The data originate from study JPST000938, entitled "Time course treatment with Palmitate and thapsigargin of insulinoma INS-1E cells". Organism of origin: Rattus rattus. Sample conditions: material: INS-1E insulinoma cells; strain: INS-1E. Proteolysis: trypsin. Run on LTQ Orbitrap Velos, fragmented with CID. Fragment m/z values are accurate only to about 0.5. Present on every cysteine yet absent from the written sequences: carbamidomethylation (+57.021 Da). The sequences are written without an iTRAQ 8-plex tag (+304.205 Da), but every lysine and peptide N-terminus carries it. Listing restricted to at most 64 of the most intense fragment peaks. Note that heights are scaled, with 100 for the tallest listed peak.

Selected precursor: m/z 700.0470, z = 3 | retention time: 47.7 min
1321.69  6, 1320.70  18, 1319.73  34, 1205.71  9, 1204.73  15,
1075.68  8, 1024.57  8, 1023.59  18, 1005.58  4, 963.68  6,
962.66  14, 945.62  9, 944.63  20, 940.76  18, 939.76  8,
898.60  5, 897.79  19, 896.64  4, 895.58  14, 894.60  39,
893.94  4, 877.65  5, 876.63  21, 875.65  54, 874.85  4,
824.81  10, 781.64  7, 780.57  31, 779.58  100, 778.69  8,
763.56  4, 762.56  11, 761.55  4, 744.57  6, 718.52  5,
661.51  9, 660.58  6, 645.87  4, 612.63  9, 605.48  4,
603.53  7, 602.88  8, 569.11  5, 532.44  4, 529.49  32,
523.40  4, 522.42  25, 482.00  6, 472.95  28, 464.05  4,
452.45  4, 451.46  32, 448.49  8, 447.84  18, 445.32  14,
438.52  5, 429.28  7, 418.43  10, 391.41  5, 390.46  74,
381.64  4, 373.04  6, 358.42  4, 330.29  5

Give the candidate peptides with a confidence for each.
INETISLEDPCAK
Confidence: secure, 99%

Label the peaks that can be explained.
451.46 y1, 522.42 y2, 779.58 y4, 894.60 y5, 447.84 y5 2+, 1023.59 y6, 569.11 y7 2+, 612.63 y8 2+, 418.43 b1, 532.44 b2, 661.51 b3, 762.56 b4, 875.65 b5, 962.66 b6, 482.00 b6 2+, 1075.68 b7, 1204.73 b8, 1319.73 b9, 824.81 b12 2+, 761.55 y4-H2O, 1005.58 y6-H2O, 744.57 b4-H2O, 944.63 b6-H2O, 472.95 b6-H2O 2+, 529.49 b7-H2O 2+, 390.46 a1, 452.45 y1 M+1, 523.40 y2 M+1, 763.56 b4 M+1, 780.57 y4 M+1, 876.63 b5 M+1, 895.58 y5 M+1, 945.62 b6-H2O M+1, 963.68 b6 M+1, 1024.57 y6 M+1, 1205.71 b8 M+1, 1320.70 b9 M+1

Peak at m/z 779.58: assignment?
It is y4 at m/z 779.58: the last 4 residues (PCAK), charge 1+.

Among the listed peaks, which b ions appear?
b1, b2, b3, b4, b5, b6, b7, b8, b9 and b12.

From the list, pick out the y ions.
y1, y2, y4, y5, y6, y7 and y8.

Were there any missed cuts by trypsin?
No missed sites.